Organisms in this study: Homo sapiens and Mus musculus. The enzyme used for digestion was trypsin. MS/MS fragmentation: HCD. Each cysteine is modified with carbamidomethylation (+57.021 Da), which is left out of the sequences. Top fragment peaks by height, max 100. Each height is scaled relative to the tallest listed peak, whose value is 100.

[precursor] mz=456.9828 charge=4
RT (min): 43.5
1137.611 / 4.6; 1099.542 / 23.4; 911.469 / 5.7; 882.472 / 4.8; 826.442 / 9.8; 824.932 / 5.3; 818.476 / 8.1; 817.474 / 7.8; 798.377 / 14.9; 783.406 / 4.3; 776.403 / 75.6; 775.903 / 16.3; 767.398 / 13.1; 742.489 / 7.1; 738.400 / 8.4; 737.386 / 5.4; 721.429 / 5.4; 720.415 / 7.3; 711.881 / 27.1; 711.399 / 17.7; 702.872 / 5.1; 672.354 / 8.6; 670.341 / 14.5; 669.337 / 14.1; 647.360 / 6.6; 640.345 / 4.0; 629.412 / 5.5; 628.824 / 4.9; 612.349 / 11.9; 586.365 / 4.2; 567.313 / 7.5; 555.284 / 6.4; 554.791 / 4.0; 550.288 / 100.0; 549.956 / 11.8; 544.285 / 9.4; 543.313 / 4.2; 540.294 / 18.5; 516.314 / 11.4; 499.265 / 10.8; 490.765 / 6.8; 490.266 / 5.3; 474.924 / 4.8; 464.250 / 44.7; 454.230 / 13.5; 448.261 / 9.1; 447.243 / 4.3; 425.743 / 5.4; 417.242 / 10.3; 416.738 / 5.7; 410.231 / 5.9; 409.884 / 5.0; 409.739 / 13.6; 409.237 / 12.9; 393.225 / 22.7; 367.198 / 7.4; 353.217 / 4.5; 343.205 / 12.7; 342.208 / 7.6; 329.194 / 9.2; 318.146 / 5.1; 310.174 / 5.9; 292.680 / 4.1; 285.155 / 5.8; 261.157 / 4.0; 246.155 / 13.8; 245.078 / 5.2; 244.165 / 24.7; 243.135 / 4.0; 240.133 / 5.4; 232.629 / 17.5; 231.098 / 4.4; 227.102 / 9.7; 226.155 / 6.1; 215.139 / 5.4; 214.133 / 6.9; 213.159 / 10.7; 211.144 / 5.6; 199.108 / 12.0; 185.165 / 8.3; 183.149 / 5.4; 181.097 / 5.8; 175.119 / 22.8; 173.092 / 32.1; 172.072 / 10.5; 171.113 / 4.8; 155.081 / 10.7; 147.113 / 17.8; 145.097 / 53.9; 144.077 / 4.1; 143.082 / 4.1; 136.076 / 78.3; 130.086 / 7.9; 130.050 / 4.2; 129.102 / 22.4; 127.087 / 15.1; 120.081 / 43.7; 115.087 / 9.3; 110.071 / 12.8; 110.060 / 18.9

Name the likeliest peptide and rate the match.
  AGRVDLVDESGYVPGYK - 99%

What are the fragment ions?
Imm-Y 136.076, y4 464.250, b11 1099.542, y1-18 129.102, y1 147.113, y4^2+ 232.629, b6 612.349, b5 499.265, b8 826.442, y1-17 130.086, y3 367.198, y2 310.174, y7 783.406
Probable second peptide in the scan: ATPEERPKLEEFFAR, 4+, precursor 455.74. Ions: b2 173.092, y1 175.119, y2 246.155, y3 393.225, y4 540.294, y5 669.337, y6 798.377